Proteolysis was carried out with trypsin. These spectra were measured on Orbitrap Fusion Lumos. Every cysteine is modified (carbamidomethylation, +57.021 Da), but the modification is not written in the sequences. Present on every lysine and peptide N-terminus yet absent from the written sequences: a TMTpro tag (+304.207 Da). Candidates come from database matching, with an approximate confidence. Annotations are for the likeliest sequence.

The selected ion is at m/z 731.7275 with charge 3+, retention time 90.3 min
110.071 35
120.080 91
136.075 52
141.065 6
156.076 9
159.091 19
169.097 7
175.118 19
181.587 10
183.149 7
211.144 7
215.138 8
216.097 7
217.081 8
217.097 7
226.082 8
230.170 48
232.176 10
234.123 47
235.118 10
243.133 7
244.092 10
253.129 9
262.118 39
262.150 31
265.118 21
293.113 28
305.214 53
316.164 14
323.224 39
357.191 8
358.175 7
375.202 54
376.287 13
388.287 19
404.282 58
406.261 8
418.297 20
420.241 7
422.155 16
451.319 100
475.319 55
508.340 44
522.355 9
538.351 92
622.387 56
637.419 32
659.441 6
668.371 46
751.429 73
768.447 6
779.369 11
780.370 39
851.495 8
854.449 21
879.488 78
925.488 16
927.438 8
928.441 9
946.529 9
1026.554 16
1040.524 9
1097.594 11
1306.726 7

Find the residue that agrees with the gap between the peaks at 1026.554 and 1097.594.
The interval measures 71.040 and matches alanine (A), residue mass 71.037.

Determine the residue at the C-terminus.
It is lysine (K).

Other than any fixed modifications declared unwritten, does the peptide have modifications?
No, nothing to report.

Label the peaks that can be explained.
{"451.32": "y1", "538.35": "y2", "637.42": "y3", "404.28": "b1", "475.32": "b2", "622.39": "b3", "751.43": "b4", "879.49": "b5", "1026.55": "b6", "1097.59": "b7", "376.29": "a1", "851.50": "a5", "216.10": "internal EN-CO", "217.08": "internal SE", "226.08": "internal EN-H2O", "244.09": "internal EN", "120.08": "imm F", "305.21": "intact tag"}

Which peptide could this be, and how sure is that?
  VAFEQFASENEVSK	high